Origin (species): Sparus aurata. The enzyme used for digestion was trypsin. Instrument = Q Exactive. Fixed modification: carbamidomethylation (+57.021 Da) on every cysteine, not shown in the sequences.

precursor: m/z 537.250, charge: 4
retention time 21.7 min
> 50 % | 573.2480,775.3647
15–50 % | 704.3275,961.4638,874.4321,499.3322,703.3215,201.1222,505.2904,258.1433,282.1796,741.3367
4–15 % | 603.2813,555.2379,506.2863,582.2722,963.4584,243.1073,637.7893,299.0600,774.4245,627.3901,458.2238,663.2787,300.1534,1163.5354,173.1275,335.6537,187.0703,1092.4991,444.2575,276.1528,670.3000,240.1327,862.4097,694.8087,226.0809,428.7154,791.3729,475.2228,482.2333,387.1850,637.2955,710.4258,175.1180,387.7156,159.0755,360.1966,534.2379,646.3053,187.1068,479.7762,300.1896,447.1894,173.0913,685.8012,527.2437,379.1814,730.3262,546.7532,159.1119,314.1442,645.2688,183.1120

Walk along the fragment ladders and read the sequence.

Given a precursor m/z of 537.250 and a charge of 4+, the neutral mass equals 2144.971 Da.

y fragments, read from the C-terminus, starting with one water and one proton (19.018):
y2 276.1528: +257.1350 = perhaps A + W, or E + K, or R + T (order unknown)
y4 534.2379: +258.0851 = possibly E + E
y5 663.2787: +129.0408 = E
y6 791.3729: +128.0942 = K
y7 862.4097: +71.0368 = A
y8 963.4584: +101.0487 = T
y9 1092.4991: +129.0407 = E
y10 1163.5354: +71.0363 = A
Spacing between the final y ion and MH+: 982.44 = a stretch of undetermined residues

Beginning at a proton (1.007), read the b ions from the N-terminus:
b2 258.1433: +257.1360 = perhaps A + W, or E + K, or R + T (order unknown)
b3 387.1850: +129.0417 = E
b4 458.2238: +71.0388 = A
b5 573.2480: +115.0242 = D
b6 670.3000: +97.0520 = P
b7 741.3367: +71.0367 = A

Between the cleavages of b 741.3367 and y 1163.5354, by the precursor mass: 242.11 = perhaps E + L/I, or N + Q (order unknown)

Together the steps give <257.1360>EADPA<242.11>AETAKE<258.0851><257.1350>, with each open stretch written as its mass.

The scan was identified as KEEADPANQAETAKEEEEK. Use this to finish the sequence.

257.1360: KE, 257.138 by calculation
242.11: NQ, 242.102 by calculation
258.0851: EE, 258.085 by calculation
257.1350: EK, 257.138 by calculation
Calculated mass 2144.971 Da; observed 2144.971 Da.

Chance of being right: 0.99
Peak annotations: 159.0755 is int AD-CO | 173.0913 is int TA | 187.0703 is int AD | 240.1327 is b2-H2O | 243.1073 is int NQ | 258.1433 is b2 | 276.1528 is y2 | 314.1442 is int ANQ | 335.6537 is b6^2 | 387.1850 is b3 | 458.2238 is b4 | 482.2333 is y8^2 | 534.2379 is y4 | 546.7532 is y9^2 | 555.2379 is b5-H2O | 573.2480 is b5 | 582.2722 is y10^2 | 637.2955 is y11-H2O^2 | 637.7893 is y11-NH3^2 | 645.2688 is y5-H2O | 646.3053 is y11^2 | 663.2787 is y5 | 670.3000 is b6 | 694.8087 is y12-NH3^2 | 703.3215 is y12^2 | 730.3262 is y13-NH3^2 | 741.3367 is b7 | 791.3729 is y6 | 862.4097 is y7 | 963.4584 is y8 | 1092.4991 is y9 | 1163.5354 is y10
Likely also present: ISVATQDNAR/2 at m/z 537.78, with 175.1180 is y1 | 201.1222 is b2 | 300.1896 is b3 | 360.1966 is y3 | 475.2228 is y4 | 603.2813 is y5 | 704.3275 is y6 | 775.3647 is y7 | 874.4321 is y8 | 961.4638 is y9